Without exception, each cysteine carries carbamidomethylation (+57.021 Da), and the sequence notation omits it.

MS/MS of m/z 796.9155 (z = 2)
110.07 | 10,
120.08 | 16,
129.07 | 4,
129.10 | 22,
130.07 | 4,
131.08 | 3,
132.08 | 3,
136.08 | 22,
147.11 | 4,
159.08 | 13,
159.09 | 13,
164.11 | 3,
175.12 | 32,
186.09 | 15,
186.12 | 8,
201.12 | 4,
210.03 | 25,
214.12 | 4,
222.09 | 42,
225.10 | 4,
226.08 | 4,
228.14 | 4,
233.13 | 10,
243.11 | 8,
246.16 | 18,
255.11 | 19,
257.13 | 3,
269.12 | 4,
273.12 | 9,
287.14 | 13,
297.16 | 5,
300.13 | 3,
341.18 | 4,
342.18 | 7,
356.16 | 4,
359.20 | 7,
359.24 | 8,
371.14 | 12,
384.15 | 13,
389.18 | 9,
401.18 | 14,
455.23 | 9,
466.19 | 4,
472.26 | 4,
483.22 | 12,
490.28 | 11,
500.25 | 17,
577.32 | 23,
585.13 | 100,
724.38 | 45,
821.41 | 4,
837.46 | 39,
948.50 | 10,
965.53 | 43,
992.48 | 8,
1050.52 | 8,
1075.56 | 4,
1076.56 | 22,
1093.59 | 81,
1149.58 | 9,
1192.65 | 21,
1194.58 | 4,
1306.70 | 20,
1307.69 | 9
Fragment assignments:
120.08  imm. F
131.08  a2+
175.12  y1+
186.09  GQ internal
186.12  NV-CO internal
214.12  NV internal
228.14  VQ internal
243.11  QN internal
246.16  y2+
257.13  QQ internal
269.12  b3-H2O+
287.14  b3+
300.13  GQN internal
342.18  QNV internal
359.24  y3+
384.15  b4-NH3+
401.18  b4+
472.26  a5+
483.22  b5-NH3+
490.28  y4+
500.25  b5+
577.32  y5+
724.38  y6+
837.46  y7+
948.50  y8-NH3+
965.53  y8+
1075.56  y9-H2O+
1076.56  y9-NH3+
1093.59  y9+
1192.65  y10+
1306.70  y11+
Candidate: TGQNVQQLFSMIAR
ID confidence: 0.99
Error: +1.5 ppm
Protein: Putative Ras-related protein Rab-5C (BN1205_070135, A0A125YVT5)
Protein positions: 185-198
Order not fixed by the main ion series: T1-Q3

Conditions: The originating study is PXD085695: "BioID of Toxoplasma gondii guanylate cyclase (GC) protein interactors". The sample was prepared from Toxoplasma gondii RH. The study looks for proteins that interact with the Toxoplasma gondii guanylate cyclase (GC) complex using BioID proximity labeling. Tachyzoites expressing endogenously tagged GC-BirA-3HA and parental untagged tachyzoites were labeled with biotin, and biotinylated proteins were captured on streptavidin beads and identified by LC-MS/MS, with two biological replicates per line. Protease: trypsin. Instrument: Q Exactive.